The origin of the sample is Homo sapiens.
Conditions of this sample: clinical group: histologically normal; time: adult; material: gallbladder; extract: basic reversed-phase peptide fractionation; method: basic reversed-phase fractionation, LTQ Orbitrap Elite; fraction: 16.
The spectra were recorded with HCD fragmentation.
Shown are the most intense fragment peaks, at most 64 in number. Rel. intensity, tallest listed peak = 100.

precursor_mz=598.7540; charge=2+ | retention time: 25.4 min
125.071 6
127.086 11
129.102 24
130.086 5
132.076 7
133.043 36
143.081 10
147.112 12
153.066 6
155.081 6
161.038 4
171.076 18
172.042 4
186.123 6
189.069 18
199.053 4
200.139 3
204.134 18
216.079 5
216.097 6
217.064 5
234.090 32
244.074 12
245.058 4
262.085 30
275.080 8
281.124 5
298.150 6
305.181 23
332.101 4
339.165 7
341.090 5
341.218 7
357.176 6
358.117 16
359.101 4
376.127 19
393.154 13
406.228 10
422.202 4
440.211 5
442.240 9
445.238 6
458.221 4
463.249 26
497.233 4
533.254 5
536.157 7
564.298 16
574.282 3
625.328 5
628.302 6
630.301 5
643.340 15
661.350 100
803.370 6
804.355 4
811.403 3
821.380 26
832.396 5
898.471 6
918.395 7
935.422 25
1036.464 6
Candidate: C[+57.0215]TNC[+57.0215]PTGTTGK
Assignment confidence: confident, 99%
Other possibilities: nothing close
Modified residues: carbamidomethylation on C1 and carbamidomethylation on C4
Molecular formula: C45H77N15O19S2
Calculated monoisotopic mass: 1195.4962 Da
Bonds covered: 10 of 10
Protein match: Laminin subunit gamma-1 (LAMC1, P11047)
Ions assigned:
- 661.350: y7
- 133.043: a1
- 234.090: a2
- 262.085: b2
- 463.249: y5
- 821.380: y8
- 935.422: y9
- 129.102: y1-H2O
- 305.181: y3
- 376.127: b3
- 204.134: y2
- 358.117: b3-H2O
- 564.298: y6
- 643.340: y7-H2O
- 147.112: y1
- 244.074: b2-H2O
- 406.228: y4
- 275.080: internal NC[+57.0215]
- 918.395: y9-NH3
- 536.157: b4
- 357.176: internal PTGT
- 1036.464: y10
- 186.123: y2-H2O
- 216.097: internal TN
- 445.238: y5-H2O
- 803.370: y8-H2O
- 130.086: y1-NH3
- 804.355: y8-NH3
- 458.221: internal PTGTT
- 359.101: b3-NH3